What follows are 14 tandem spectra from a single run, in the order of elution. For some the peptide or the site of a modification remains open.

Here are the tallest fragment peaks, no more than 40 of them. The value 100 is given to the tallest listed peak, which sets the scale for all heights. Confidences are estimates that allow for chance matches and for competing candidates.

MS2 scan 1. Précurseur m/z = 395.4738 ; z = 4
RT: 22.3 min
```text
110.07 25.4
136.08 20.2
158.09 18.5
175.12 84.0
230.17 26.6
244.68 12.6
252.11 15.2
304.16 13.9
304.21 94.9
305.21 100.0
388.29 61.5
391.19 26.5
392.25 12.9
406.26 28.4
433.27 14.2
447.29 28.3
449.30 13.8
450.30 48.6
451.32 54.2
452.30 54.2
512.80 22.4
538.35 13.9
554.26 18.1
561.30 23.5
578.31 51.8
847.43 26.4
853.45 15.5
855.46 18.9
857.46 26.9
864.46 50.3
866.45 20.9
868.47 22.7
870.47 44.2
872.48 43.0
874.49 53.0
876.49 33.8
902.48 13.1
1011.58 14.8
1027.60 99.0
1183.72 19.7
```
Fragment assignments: no assignments
Proposed peptide: unidentified

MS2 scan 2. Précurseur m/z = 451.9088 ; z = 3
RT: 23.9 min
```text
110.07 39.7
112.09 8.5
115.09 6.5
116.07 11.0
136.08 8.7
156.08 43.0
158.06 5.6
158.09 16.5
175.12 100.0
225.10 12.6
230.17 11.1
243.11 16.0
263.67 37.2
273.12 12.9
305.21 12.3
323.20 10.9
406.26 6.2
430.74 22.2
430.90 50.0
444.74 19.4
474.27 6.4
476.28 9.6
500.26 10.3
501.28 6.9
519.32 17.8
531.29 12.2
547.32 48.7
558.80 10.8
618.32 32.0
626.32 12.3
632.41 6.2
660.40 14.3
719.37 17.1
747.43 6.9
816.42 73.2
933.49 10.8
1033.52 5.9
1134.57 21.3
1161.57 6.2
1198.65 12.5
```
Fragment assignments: no assignments
Proposed peptide: unidentified

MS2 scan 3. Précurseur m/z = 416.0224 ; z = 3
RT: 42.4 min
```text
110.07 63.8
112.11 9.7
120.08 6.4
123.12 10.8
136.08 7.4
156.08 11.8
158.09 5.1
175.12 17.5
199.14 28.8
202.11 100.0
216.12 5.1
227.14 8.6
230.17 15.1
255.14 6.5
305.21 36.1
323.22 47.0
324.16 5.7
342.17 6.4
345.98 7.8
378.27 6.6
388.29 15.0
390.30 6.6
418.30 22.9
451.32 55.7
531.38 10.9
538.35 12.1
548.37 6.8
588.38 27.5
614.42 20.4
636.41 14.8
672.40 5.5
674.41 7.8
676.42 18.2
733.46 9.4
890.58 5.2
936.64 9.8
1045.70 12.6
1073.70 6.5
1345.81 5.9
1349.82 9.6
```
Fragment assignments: no assignments
Proposed peptide: no peptide assigned

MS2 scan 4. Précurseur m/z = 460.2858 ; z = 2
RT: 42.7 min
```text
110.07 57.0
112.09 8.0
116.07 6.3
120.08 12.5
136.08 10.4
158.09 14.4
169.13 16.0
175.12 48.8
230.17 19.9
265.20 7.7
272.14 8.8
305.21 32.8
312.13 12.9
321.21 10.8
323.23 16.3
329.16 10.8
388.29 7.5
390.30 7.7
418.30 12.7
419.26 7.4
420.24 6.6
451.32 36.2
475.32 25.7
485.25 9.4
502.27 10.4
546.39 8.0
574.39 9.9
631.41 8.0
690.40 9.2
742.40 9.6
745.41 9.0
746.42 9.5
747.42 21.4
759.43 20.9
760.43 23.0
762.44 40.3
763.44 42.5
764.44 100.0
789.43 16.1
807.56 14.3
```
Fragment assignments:
112.09: immonium R-NH3
158.09: y1-NH3
175.12: y1
272.14: y3-NH3
305.21: tag ion
329.16: y4-NH3
390.30: a1
418.30: b1
485.25: y6-NH3
502.27: y6
546.39: a3
574.39: b3
631.41: b4
Proposed peptide: (+304.21)-LVGGGGR
Match probability: 0.50
Competing matches: none found

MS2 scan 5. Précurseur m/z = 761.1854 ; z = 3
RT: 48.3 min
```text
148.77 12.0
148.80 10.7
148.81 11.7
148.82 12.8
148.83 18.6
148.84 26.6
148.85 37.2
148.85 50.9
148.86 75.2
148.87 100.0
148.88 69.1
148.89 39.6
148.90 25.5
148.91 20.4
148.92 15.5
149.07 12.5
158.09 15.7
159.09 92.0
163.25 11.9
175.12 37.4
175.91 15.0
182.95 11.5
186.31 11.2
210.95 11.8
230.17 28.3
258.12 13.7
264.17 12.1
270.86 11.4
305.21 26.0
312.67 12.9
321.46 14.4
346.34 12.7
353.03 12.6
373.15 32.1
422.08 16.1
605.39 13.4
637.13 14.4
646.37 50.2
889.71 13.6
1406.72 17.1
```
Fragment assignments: no assignments
Proposed peptide: unidentified

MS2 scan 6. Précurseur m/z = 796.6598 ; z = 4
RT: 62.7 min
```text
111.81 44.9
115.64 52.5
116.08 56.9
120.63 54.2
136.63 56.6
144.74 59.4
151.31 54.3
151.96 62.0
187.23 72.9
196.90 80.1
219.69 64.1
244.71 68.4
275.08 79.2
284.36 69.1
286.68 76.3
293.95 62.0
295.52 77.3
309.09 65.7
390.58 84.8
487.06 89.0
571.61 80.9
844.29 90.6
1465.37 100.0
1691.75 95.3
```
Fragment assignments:
1691.75: b12
Proposed peptide: (+304.21)-DTLEGDNMYTC(+57.02)SHC(+57.02)GK(+304.21)K(+304.21)VR
Match probability: 0.50
Competing matches: none found

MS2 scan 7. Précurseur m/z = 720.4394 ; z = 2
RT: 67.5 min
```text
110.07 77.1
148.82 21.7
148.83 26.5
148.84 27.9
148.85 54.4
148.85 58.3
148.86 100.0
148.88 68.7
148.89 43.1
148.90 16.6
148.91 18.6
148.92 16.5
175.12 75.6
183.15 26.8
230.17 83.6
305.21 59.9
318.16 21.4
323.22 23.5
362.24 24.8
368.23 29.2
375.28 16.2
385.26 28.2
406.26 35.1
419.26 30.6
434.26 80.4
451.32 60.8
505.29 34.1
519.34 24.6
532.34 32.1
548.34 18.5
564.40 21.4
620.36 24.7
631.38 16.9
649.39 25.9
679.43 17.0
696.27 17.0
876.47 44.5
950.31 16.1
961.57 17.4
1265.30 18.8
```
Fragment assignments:
305.21: tag ion
362.24: b1
419.26: b2
451.32: y1
532.34: b3
564.40: y2
679.43: y3
876.47: b6
Proposed peptide: (+304.21)-GGLTQDLK(+304.21)
Match probability: 0.80
Competing matches: none found

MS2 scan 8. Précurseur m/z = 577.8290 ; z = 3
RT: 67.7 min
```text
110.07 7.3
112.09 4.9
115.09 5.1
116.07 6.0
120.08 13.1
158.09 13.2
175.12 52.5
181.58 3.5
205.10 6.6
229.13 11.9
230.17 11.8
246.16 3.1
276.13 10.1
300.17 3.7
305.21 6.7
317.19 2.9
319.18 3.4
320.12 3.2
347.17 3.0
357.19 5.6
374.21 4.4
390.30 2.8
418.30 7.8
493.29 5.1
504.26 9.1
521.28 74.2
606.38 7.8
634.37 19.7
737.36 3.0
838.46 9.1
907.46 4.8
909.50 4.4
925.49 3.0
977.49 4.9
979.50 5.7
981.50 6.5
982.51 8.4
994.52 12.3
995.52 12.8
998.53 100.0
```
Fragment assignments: no assignments
Proposed peptide: no reliable match

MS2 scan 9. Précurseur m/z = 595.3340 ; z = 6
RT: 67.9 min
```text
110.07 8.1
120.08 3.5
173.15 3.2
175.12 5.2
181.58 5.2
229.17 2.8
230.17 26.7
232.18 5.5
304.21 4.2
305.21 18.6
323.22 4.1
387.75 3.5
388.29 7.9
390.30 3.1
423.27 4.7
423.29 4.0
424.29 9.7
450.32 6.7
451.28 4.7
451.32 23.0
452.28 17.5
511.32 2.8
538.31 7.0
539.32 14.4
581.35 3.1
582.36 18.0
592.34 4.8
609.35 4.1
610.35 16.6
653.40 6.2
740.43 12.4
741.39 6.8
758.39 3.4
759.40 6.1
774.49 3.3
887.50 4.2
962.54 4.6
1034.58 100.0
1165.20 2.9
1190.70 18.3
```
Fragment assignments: no assignments
Proposed peptide: none found

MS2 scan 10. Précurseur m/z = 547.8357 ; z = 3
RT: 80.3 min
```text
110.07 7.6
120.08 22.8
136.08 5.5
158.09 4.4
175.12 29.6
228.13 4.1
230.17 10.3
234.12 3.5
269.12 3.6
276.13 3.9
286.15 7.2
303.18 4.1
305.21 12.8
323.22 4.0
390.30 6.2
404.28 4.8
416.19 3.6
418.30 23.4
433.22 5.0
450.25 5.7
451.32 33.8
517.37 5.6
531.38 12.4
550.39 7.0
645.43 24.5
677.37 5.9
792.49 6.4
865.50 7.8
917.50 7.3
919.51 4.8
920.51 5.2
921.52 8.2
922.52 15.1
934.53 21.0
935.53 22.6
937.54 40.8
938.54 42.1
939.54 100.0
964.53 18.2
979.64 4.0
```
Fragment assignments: no assignments
Proposed peptide: not identified

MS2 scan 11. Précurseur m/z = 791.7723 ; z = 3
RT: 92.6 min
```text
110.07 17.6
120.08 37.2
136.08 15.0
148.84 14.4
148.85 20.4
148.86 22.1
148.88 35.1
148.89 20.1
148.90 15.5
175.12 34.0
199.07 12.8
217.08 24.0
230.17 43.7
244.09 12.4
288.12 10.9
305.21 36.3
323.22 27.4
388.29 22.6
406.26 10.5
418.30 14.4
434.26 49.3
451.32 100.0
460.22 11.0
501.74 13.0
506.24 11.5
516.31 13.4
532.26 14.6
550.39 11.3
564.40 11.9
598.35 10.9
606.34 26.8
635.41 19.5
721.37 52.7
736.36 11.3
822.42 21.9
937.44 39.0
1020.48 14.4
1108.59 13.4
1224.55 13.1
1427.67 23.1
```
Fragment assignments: no assignments
Proposed peptide: unknown

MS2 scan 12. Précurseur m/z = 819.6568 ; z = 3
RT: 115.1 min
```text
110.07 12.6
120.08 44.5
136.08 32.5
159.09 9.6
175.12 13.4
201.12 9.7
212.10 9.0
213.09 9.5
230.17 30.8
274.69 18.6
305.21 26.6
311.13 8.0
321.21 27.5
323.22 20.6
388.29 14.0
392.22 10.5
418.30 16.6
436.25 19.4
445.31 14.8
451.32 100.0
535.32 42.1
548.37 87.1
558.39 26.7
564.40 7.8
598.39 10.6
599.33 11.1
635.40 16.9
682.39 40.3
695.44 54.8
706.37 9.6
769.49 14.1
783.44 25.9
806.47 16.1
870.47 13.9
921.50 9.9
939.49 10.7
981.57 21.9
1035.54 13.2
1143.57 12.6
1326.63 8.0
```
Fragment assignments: no assignments
Proposed peptide: no peptide assigned

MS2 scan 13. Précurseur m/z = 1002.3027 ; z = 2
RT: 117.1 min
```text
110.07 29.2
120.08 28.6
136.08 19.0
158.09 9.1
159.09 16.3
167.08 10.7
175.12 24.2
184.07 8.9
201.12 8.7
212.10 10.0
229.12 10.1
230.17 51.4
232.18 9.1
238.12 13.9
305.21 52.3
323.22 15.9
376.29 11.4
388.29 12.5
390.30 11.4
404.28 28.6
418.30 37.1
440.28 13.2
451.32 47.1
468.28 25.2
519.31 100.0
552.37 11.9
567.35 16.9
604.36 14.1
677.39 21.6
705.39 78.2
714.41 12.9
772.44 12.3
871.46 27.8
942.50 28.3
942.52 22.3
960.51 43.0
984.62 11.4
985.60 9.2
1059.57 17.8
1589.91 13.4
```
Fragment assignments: no assignments
Proposed peptide: unassigned

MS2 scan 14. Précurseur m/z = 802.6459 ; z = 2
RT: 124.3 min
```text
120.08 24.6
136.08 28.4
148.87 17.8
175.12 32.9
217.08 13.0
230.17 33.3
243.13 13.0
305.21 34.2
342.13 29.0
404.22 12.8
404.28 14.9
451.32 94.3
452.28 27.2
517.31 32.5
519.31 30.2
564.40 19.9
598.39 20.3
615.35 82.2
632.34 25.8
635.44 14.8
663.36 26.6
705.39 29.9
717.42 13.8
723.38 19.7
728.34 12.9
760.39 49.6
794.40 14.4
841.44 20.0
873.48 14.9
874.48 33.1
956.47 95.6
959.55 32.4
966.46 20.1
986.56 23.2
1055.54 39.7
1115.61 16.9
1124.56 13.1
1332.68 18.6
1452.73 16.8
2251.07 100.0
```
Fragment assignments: no assignments
Proposed peptide: no reliable match

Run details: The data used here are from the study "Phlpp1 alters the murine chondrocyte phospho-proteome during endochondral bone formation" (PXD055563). Source organism: Mus musculus. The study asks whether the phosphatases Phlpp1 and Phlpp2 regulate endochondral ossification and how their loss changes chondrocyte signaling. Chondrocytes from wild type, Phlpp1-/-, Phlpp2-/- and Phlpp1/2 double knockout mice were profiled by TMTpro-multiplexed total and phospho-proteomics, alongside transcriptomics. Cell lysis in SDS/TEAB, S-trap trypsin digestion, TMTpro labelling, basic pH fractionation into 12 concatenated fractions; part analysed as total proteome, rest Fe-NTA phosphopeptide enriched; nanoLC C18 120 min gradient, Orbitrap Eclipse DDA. Protein digestion was performed with trypsin.